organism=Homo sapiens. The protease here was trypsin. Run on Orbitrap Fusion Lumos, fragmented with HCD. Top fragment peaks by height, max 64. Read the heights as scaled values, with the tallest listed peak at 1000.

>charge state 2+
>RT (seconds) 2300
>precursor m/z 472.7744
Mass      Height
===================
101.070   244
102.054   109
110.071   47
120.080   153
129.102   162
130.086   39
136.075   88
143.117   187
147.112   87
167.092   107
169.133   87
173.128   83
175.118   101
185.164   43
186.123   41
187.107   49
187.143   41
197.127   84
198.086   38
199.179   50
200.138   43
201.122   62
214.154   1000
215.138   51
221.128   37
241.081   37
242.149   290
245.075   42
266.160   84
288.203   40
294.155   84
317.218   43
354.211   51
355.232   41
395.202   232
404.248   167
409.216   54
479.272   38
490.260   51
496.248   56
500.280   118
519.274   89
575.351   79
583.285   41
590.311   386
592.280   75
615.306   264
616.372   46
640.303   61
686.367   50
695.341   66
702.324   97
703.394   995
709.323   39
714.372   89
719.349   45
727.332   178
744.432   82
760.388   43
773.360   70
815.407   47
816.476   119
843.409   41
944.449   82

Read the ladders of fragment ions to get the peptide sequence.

The precursor is at m/z 472.7744, its charge is 2+, and its neutral mass is 943.534 Da.

Starting from water plus a proton (19.018), the y series reads from the C-terminus:
y1 147.112: +128.094 = K
y3 317.218: +170.106 = a gap that could be A + V, or G + L/I
y4 404.248: +87.030 = S
y5 519.274: +115.026 = D
y6 590.311: +71.037 = A
y7 703.394: +113.083 = L/I
y8 816.476: +113.082 = L/I
What is left from the last y ion to MH+: 128.07 = A with the terminal +57.02

From a start of one proton (1.007), the b ions read from the N-terminal end:
b2 242.149: +241.142 = a gap that could be L/I + Q
b3 355.232: +113.083 = L/I

These steps get as far as (+57.02)-ALLADS<gap 170.106>K, leaving the gaps open. Each L may be isoleucine.

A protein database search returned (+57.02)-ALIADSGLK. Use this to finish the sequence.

170.106 Da is GL, whose residues add up to 170.106.
Total: 943.534 Da calculated, 943.534 Da from the precursor.

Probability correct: 85%
Peak identities: 101.070 [a1], 129.102 [y1-H2O], 130.086 [y1-NH3], 147.112 [y1], 214.154 [a2], 242.149 [b2], 317.218 [y3], 355.232 [b3], 404.248 [y4], 519.274 [y5], 590.311 [y6], 686.367 [y7-NH3], 703.394 [y7], 816.476 [y8]